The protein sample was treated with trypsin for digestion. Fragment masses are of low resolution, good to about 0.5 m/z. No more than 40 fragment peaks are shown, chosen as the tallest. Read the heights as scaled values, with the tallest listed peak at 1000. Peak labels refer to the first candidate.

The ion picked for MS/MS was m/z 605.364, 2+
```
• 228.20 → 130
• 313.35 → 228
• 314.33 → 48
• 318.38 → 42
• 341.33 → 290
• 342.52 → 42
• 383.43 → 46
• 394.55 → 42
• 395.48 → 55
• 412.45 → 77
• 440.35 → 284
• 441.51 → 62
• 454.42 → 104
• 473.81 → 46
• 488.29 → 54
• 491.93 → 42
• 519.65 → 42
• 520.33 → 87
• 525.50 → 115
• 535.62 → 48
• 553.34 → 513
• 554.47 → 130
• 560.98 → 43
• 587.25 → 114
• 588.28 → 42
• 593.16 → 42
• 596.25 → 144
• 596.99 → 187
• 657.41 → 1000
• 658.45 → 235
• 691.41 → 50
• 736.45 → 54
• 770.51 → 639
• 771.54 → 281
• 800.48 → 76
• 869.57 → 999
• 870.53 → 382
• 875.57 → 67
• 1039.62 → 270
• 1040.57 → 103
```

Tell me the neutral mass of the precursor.
It is 1208.713 Da, since (m/z − 1.00728) × 2 gives that value.

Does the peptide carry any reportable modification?
No, nothing to report.

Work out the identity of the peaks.
ion	m/z
y3	318.38
y6	657.41
y7	770.51
y8	869.57
y9++	491.93
y10	1039.62
y10++	520.33
b3	228.20
b4	341.33
b5	440.35
b6	553.34
y11-H2O++	560.98
b9-NH3	875.57
a4	313.35
a5	412.45
a6	525.50
parent-H2O++	596.25
b5 13C	441.51
b6 13C	554.47
y6 13C	658.45
y7 13C	771.54
y8 13C	870.53
y10 13C	1040.57

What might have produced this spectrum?
- AVGIVLPELNGK - 0.99